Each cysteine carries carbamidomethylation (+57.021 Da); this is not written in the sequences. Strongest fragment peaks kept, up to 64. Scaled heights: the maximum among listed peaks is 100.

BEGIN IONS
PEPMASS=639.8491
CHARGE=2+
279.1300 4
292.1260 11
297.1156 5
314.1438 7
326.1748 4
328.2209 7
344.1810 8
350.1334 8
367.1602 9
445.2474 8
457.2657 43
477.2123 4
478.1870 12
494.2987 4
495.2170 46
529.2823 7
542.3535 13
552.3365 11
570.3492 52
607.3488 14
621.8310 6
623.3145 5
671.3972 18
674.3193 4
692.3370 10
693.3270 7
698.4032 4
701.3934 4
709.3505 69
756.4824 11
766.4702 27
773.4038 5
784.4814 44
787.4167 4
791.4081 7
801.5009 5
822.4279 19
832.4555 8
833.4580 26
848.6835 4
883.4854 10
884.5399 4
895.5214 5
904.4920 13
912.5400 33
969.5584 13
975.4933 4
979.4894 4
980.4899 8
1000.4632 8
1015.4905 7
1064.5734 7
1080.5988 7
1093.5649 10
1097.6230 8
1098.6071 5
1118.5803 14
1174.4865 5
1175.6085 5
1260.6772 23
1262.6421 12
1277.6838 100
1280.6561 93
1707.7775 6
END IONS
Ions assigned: 314.1438 = int. QGQ; 326.1748 = b3-H2O; 328.2209 = int. LK(+86.04); 344.1810 = b3; 350.1334 = y3-NH3; 367.1602 = y3; 457.2657 = b4; 477.2123 = y4-H2O; 495.2170 = y4; 542.3535 = a5; 552.3365 = b5-H2O; 570.3492 = b5; 709.3505 = y5; 756.4824 = a6; 766.4702 = b6-H2O; 784.4814 = b6; 822.4279 = y6; 884.5399 = a7; 895.5214 = b7-NH3; 912.5400 = b7; 969.5584 = b8; 1080.5988 = b9-NH3; 1097.6230 = b9
Possible identities:
  LTELLK(+86.04)QGQY (strong)
Modifications: hydroxyisobutyrylation on K6 | Monoisotopic mass: 1277.6867 Da | Error: -2.4 ppm | Intensity explained: 47% | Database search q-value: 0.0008 | From protein: ATP synthase F(1) complex subunit alpha, mitochondrial (Atp5f1a, Q03265) | Organism: Mus musculus | Stretches of unproven order: L1-E3

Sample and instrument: Taxon: Mus musculus. Conditions of this sample: material: kidney. The protein sample was treated with trypsin for digestion. The experiment used timsTOF Pro as its mass spectrometer. Fragment m/z values are singly charged equivalents where a charge could be assigned, and as recorded otherwise.